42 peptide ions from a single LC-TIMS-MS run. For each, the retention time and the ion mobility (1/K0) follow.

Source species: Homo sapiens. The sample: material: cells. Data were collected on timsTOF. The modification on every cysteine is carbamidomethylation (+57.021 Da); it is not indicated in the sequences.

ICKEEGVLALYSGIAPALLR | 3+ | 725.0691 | 79.8 min | 0.907
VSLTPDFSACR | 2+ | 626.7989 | 41.7 min | 0.930
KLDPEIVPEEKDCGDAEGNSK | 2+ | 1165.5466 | 22.2 min | 1.244
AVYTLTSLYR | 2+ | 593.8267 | 50.8 min | 0.935
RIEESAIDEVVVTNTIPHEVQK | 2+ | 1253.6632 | 48.3 min | 1.332
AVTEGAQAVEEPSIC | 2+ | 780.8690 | 37.6 min | 1.019
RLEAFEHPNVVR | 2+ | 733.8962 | 23.0 min | 1.047
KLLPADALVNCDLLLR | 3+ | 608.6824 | 69.1 min | 0.829
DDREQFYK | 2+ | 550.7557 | 12.3 min | 0.857
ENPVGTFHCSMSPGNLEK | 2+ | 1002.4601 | 36.0 min | 1.154
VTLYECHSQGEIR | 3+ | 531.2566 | 20.3 min | 0.834
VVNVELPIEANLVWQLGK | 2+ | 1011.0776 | 85.8 min | 1.206
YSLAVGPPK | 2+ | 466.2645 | 31.5 min | 0.826
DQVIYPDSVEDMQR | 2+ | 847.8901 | 42.4 min | 1.084
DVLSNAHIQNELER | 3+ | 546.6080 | 38.0 min | 0.819
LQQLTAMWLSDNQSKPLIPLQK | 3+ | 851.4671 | 72.4 min | 0.968
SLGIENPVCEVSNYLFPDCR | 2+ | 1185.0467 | 84.7 min | 1.258
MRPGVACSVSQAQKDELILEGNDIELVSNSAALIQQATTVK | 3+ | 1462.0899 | 81.5 min | 1.274
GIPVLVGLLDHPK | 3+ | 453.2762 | 69.1 min | 0.802
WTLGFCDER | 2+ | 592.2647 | 51.5 min | 0.919
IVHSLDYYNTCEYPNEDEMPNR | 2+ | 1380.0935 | 40.5 min | 1.355
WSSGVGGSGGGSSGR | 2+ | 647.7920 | 10.2 min | 0.914
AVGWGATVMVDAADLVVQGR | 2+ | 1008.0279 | 84.4 min | 1.206
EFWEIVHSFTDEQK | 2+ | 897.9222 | 69.8 min | 1.154
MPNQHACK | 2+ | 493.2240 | 5.5 min | 0.825
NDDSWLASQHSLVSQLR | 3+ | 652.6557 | 53.2 min | 0.878
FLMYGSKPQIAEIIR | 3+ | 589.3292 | 59.2 min | 0.854
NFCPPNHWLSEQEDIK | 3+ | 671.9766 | 46.5 min | 0.874
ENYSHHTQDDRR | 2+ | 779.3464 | 3.9 min | 0.981
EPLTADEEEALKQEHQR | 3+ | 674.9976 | 22.4 min | 0.939
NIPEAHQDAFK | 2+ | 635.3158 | 15.7 min | 0.969
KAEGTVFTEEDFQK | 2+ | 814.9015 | 29.5 min | 1.063
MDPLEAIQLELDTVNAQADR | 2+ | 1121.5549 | 89.0 min | 1.242
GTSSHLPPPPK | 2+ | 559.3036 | 9.7 min | 0.877
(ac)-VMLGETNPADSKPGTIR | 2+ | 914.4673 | 34.1 min | 1.139
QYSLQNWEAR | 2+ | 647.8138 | 38.0 min | 0.967
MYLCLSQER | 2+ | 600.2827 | 37.8 min | 0.917
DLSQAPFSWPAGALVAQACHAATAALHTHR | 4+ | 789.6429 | 82.2 min | 1.014
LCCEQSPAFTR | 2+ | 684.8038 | 21.5 min | 0.952
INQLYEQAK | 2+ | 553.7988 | 16.7 min | 0.885
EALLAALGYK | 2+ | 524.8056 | 59.9 min | 0.865
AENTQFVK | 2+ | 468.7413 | 12.0 min | 0.817